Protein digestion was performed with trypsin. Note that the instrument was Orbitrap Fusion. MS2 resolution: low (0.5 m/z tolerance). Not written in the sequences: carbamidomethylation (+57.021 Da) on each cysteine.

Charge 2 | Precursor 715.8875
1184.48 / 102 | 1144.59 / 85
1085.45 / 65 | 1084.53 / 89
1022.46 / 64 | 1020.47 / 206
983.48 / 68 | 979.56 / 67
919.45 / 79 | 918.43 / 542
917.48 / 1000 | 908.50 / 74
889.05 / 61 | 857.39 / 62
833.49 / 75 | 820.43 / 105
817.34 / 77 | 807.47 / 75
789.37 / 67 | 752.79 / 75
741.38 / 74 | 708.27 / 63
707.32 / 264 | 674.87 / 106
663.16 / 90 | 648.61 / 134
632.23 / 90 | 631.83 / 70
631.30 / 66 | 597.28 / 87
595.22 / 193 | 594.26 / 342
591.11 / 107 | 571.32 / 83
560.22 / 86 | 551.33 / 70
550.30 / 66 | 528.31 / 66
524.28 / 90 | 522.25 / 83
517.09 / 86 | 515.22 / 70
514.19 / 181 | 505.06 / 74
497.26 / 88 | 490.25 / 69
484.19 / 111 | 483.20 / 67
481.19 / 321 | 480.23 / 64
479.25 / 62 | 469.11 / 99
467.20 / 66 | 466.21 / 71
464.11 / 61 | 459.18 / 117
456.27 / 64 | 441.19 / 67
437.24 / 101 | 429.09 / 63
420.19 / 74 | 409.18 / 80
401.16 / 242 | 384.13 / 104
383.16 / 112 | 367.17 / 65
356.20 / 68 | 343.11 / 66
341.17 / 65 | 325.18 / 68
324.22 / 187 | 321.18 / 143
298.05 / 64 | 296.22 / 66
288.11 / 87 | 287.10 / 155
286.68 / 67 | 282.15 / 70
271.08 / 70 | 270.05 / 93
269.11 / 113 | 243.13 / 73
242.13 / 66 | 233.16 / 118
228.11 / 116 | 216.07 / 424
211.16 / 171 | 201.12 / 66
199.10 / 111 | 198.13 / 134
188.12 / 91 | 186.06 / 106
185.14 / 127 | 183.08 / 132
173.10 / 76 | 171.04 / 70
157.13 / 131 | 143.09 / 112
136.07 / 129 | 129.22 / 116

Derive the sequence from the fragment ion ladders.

The precursor appears at m/z 715.8875 with charge 2+; its neutral mass is 1429.760 Da.

y series read C-terminus first; origin at water plus a proton (19.018):
y 321.18: +302.16 = a gap of unknown composition
y 481.19: +160.01 = C(+57.02)
y 594.26: +113.07 = L/I
y 820.43: +226.17 = a gap consistent with E + P, or L/I + L/I
y 917.48: +97.05 = P
y 1144.59: +227.11 = a gap consistent with A + R, or K/Q + V, or L/I + N
Gap between the last y ion and the whole peptide (MH+): 286.18 = a gap of unknown composition

b ions in order from the N-terminus, measured from a proton (1.007):
b2 216.07: +215.06 = a gap consistent with K/Q + S, or N + T
b3 287.10: +71.03 = A
b4 401.16: +114.06 = N
b5 514.19: +113.03 = L/I

Reading, N- to C-terminus: [215.06 Da]ANLP[226.17 Da]LC[302.16 Da] (unresolved stretches are given as masses). Any L could be I.

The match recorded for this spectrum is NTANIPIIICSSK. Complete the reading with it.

Gap 215.06 -> NT (215.091)
Gap 226.17 -> II (226.168)
Gap 302.16 -> SSK (302.159)
Total: 1429.760 Da calculated, 1429.760 Da from the precursor.

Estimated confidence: secure, 99%
Peak annotations: 321.18 (y3+); 481.19 (y4+); 594.26 (y5+); 820.43 (y7+); 917.48 (y8+); 459.18 (y8++); 1144.59 (y10+); 216.07 (b2+); 287.10 (b3+); 401.16 (b4+); 514.19 (b5+); 464.11 (y4-NH3+); 198.13 (b2-H2O+); 269.11 (b3-H2O+); 383.16 (b4-H2O+); 497.26 (b5-NH3+); 188.12 (a2+); 515.22 (b5+ isotope); 918.43 (y8+ isotope)